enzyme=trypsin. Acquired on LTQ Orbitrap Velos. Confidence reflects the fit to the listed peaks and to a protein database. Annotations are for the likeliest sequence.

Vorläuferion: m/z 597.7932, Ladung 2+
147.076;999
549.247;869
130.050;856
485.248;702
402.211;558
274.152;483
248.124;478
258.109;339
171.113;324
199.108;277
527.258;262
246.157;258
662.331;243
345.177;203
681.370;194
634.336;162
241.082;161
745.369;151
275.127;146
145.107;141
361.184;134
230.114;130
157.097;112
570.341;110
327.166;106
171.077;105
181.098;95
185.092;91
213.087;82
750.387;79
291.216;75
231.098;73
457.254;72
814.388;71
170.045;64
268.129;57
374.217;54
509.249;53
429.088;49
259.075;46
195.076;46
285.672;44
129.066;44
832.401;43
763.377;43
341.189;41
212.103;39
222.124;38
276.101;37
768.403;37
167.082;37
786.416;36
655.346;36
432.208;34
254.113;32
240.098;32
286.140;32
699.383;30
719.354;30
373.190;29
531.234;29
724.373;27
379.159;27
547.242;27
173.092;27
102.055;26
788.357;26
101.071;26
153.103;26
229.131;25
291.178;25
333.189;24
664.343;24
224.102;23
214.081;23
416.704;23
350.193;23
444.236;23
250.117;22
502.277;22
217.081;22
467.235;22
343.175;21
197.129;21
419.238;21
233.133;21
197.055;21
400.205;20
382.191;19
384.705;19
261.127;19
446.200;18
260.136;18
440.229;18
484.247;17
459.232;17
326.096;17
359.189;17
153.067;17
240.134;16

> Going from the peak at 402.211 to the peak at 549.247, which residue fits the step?
The step is 147.036; methionine (M) with oxidation has residue mass 147.035 and matches it.

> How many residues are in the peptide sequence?
9 amino acid residues.

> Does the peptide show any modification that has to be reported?
Yes, it has an iTRAQ 4-plex tag on the N-terminus and oxidation on M3.

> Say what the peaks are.
ion	m/z
y1+ +Q	147.076
y2+ +T	248.124
y3+ +P	345.177
y4+ +S	432.208
b1+ +(+144.10)-E	274.152
b2+ +Q	402.211
b3+ +M(+15.99)	549.247
b4+ +L	662.331
b5+ +T	763.377
y1-H2O+	129.066
y1-NH3+	130.050
y2-H2O+	230.114
y2-NH3+	231.098
y3-H2O+	327.166
b3-CH4SO+	485.248
b3-H2O+	531.234
b5-CH4SO+	699.383
b5-H2O+	745.369
b6-CH4SO+	786.416
b6-H2O+	832.401
a1+	246.157
a2+	374.217
a4+	634.336
SP-CO internal	157.097
SP-H2O internal	167.082
PT-CO internal	171.113
PT-H2O internal	181.098
SP internal	185.092
PT internal	199.108
M(+15.99)L-CO internal	233.133
M(+15.99)L internal	261.127
TSP-H2O internal	268.129
QM(+15.99) internal	276.101
TSP internal	286.140
imm Q	101.071
imm E	102.055

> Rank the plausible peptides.
(+144.10)-EQM(+15.99)LTSPTQ
Reliability: almost certain, 99%

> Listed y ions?
y1, y2, y3 and y4.

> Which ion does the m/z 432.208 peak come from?
The m/z 432.208 peak is y4+, meaning the last 4 residues (SPTQ), charge 1+.

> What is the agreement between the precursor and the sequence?
Expected m/z 597.7933; deviation -0.1 ppm.

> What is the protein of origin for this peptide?
Acylglycerol kinase, mitochondrial (AGK, Q53H12), residues 414 to 422.